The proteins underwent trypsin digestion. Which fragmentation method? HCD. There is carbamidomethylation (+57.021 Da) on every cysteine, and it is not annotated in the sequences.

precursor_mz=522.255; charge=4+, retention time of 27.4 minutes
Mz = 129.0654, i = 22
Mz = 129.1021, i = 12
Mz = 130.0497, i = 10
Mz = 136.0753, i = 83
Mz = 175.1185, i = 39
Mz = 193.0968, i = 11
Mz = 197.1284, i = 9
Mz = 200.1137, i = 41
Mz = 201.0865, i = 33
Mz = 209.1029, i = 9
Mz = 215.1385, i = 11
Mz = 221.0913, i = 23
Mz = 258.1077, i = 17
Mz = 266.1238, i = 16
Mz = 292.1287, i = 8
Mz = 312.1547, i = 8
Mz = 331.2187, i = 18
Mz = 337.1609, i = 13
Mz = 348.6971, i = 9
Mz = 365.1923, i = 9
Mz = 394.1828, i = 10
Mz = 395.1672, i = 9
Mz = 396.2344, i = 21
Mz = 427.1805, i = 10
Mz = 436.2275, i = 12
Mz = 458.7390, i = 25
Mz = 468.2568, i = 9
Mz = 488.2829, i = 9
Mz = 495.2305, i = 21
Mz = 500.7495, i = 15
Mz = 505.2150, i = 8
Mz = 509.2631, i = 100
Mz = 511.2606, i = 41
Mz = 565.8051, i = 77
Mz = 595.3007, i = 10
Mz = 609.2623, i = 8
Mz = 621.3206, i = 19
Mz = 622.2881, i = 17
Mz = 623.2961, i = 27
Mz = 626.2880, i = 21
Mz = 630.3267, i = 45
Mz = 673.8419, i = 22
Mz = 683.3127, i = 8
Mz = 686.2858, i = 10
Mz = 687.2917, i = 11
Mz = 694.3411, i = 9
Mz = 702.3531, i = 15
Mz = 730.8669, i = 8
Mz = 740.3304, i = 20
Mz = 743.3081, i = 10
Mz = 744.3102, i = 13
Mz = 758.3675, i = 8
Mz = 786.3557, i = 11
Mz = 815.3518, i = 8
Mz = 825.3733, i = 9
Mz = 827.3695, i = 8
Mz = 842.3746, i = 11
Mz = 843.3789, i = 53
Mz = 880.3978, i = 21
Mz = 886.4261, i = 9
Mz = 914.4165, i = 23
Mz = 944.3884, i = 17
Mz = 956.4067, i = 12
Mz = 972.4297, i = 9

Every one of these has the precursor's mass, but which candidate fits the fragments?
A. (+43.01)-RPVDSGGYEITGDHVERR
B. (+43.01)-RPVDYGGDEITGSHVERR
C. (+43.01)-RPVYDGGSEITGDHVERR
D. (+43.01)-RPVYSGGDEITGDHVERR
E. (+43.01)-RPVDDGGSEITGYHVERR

E fits best. b and y ion matches: 6 for A, 6 for B, 5 for C, 5 for D and 18 for E.

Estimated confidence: 99%
Peak labels:
175.1185 → y1
331.2187 → y2
348.6971 → y5++
458.7390 → y7++
509.2631 → y8++
565.8051 → y9++
630.3267 → y10++
673.8419 → y11++
702.3531 → y12++
730.8669 → y13++
200.1137 → b1
396.2344 → b3
511.2606 → b4
626.2880 → b5
683.3127 → b6
740.3304 → b7
827.3695 → b8
956.4067 → b9
500.7495 → y8-NH3++
621.3206 → y10-H2O++
886.4261 → y16-H2O++
609.2623 → b5-NH3
193.0968 → int. GY-CO
197.1284 → int. PV
215.1385 → int. IT
221.0913 → int. GY
312.1547 → int. PVD
427.1805 → int. PVDD
136.0753 → immonium Y